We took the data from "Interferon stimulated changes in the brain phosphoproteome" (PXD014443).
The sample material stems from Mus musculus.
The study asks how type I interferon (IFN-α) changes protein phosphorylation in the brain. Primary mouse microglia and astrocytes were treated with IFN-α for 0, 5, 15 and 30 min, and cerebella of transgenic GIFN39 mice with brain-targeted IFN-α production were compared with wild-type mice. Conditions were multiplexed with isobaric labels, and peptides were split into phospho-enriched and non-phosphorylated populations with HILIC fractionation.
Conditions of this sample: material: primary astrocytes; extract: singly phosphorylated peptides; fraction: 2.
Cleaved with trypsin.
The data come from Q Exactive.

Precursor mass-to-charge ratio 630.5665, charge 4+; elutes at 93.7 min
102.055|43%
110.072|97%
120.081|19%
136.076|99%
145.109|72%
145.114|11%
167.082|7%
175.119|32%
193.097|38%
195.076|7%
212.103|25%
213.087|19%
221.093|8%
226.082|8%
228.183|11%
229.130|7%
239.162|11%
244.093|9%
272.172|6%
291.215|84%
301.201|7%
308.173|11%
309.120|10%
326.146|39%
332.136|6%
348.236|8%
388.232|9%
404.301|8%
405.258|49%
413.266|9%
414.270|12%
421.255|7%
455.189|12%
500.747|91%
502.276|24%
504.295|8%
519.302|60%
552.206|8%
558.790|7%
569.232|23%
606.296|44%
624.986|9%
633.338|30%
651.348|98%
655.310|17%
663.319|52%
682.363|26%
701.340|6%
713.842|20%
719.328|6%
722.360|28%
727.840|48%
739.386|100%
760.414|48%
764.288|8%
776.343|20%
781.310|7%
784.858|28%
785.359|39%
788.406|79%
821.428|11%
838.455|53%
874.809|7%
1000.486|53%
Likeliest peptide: [iTRAQ4plex]-YLTEHPDPNNENIVGYNNK[iTRAQ4plex] [secure, 99%]
Chemical formula: C105[13C]6H167N29[15N]2O36 | Calculated monoisotopic mass: 2518.2332 Da | Precursor error: +1.5 ppm | Share of listed intensity explained: 86% | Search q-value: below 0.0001 | From protein: Pre-mRNA-processing-splicing factor 8 (Prpf8, Q99PV0) | Position in protein: 1113-1131 | Species: Mus musculus | Observed mass: 2518.237 Da
Fragment matches: 291.215 (y1), 405.258 (y2), 519.302 (y3), 682.363 (y4), 739.386 (y5), 838.455 (y6), 308.173 (b1), 421.255 (b2), 651.348 (b4), 788.406 (b5), 1000.486 (b7), 500.747 (b7++), 606.296 (b9++), 663.319 (b10++), 727.840 (b11++), 784.858 (b12++), 388.232 (y2-NH3), 502.276 (y3-NH3), 722.360 (y5-NH3), 821.428 (y6-NH3), 504.295 (b3-H2O), 633.338 (b4-H2O), 719.328 (b11-NH3++), 776.343 (b12-NH3++), 760.414 (a5), 193.097 (int. GY-CO), 212.103 (int. PN), 213.087 (int. PD), 221.093 (int. GY), 226.082 (int. NE-H2O), 244.093 (int. NE), 326.146 (int. PNN), 455.189 (int. PNNE), 569.232 (int. PNNEN), 102.055 (E immonium), 110.072 (H immonium), 136.076 (Y immonium), 145.109 (intact tag), 785.359 (b12++ isotope)